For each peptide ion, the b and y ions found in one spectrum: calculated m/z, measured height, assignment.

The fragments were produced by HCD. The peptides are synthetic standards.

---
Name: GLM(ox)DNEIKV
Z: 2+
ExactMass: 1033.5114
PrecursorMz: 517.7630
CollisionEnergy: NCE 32
mz_values: [118.086, 171.113, 246.181, 318.148, 359.265, 432.710, 488.308, 489.252, 602.351, 676.261, 717.378, 864.413]
intensity_values: [12, 41, 93, 10, 23, 18, 6, 3, 18, 14, 47, 100]
assignment: ["y1", "b2", "y2", "b3", "y3", "y7++", "y4", "y8++", "y5", "b6", "y6", "y7"]

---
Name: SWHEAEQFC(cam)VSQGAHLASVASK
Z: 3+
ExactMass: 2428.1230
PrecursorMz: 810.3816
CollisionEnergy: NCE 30
mz_values: [147.113, 234.145, 305.182, 406.735, 411.178, 491.282, 540.220, 562.320, 578.309, 611.257, 675.404, 740.300, 812.462, 868.358, 877.871, 940.521, 945.462, 1009.984, 1015.427, 1078.513, 1155.612]
intensity_values: [48, 68, 70, 16, 100, 25, 49, 55, 20, 23, 20, 21, 50, 52, 21, 61, 62, 30, 53, 23, 67]
assignment: ["y1", "y2", "y3", "y8++", "b3", "y5", "b4", "y6", "y12++", "b5", "y7", "b6", "y8", "b7", "b15++", "y10", "y18++", "y19++", "b8", "y20++", "y12"]

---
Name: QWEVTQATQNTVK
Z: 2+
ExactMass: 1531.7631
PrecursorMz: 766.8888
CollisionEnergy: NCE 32
mz_values: [147.113, 246.181, 315.145, 347.229, 444.188, 461.272, 495.764, 543.256, 589.330, 644.304, 690.378, 761.415, 772.362, 889.474, 944.447, 990.521, 1089.590, 1218.632, 1386.665, 1404.712]
intensity_values: [18, 12, 25, 11, 35, 24, 1, 5, 17, 5, 46, 62, 1, 36, 1, 100, 43, 45, 2, 3]
assignment: ["y1", "y2", "b2", "y3", "b3", "y4", "y9++", "b4", "y5", "b5", "y6", "y7", "b6", "y8", "b8", "y9", "y10", "y11", "b12", "y12"]